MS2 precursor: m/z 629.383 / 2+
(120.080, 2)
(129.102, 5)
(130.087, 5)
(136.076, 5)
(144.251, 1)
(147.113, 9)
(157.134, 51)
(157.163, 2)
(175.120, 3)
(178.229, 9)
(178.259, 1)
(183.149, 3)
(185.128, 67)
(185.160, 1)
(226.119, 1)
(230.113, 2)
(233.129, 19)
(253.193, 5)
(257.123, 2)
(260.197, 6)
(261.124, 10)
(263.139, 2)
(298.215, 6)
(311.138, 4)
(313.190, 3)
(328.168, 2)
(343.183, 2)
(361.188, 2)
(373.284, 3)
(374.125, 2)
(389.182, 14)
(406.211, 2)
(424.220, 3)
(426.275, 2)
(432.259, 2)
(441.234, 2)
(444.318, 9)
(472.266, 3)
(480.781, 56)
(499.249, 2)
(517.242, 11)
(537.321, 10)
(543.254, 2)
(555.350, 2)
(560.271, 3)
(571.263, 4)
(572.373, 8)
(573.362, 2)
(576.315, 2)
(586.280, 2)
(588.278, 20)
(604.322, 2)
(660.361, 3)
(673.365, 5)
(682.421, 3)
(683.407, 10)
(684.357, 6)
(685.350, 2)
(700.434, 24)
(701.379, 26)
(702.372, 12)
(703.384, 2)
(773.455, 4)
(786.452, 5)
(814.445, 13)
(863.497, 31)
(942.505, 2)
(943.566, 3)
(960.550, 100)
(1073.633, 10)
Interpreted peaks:
147.11,y1
260.20,y2
373.28,y3
444.32,y4
572.37,y5
700.43,y6
863.50,y7
432.26,y7++
960.55,y8
480.78,y8++
1073.63,y9
537.32,y9++
185.13,b2
298.22,b3
814.45,b7
129.10,y1-H2O
130.09,y1-NH3
555.35,y5-NH3
683.41,y6-NH3
472.27,y8-NH3++
157.13,a2
786.45,a7
233.13,int PY-CO
257.12,int QQ
261.12,int PY
313.19,int QAL
389.18,int PYQ
517.24,int PYQQ
588.28,int PYQQA
136.08,imm. Y
Proposed sequence: ALLPYQQALLK
Match probability: 99%
PTMs: none
Formula: C60H100N14O15
Share of listed intensity explained: 79%
Bond coverage: 9 of 10
Protein match: Uncharacterized protein (I4F81_005154, A0ACC3BY12)
Protein positions: 345-355
Measured neutral mass: 1256.751 Da
Order not fixed by the main ion series: A1-L2

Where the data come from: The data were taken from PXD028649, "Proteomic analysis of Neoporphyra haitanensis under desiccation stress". The sample material stems from Pyropia haitanensis. Freeze-dried thalli lysed in SDT buffer, acetone-precipitated, trypsin-digested, desalted; peptides fractionated and analysed by nano-LC (Easy-nLC 1200, PepMap C18) MS/MS on an Orbitrap Fusion Lumos; label-free quantification. Sample details: material: thalli; treatment: desiccation to 5% relative water content. Proteins were subjected to digestion with trypsin. Spectra were recorded on Orbitrap Fusion Lumos using HCD fragmentation.